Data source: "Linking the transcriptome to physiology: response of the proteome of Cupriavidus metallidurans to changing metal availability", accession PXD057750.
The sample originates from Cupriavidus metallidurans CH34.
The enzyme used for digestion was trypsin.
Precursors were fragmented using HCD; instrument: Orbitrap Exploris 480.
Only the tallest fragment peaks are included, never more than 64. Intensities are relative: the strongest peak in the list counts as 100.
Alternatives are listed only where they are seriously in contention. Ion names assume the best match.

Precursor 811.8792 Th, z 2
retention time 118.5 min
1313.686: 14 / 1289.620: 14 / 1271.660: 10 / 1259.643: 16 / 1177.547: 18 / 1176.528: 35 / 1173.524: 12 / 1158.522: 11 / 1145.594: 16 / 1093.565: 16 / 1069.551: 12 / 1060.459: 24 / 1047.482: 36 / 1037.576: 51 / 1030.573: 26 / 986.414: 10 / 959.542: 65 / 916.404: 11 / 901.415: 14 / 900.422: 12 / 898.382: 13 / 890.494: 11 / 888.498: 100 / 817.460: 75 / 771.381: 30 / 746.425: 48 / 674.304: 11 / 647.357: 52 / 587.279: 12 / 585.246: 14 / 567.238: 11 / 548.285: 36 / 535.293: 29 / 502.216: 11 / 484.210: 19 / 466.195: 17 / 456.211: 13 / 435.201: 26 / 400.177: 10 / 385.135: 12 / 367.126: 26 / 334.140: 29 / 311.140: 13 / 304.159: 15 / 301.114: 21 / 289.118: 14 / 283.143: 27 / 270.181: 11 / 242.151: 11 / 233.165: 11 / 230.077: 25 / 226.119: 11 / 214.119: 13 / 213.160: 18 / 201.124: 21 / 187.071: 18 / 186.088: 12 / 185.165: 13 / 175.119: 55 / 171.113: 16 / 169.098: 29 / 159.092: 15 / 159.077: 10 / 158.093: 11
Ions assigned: 158.09 is y1-NH3; 159.08 is a2; 175.12 is y1; 187.07 is b2; 334.14 is b3; 771.38 is y6; 900.42 is y7; 1047.48 is y8; 1158.52 is y9-H2O; 1176.53 is y9; 1289.62 is y10
Best candidate: DAFIEFEGQTYFR (very high, 99%)
Modified residues: none; Calculated monoisotopic mass: 1621.7413 Da; Error: +1.6 ppm; Explained intensity: 18%; Bonds covered: 7 of 12; From protein: Long-chain-fatty-acid-CoA ligase (Acyl-CoA synthetase (AMP-forming)/AMP-acid ligase II) (fadD, Q1LK14); Location: 427-439; Measured neutral mass: 1621.744 Da; Order taken from the database: D1-A2, G8-F12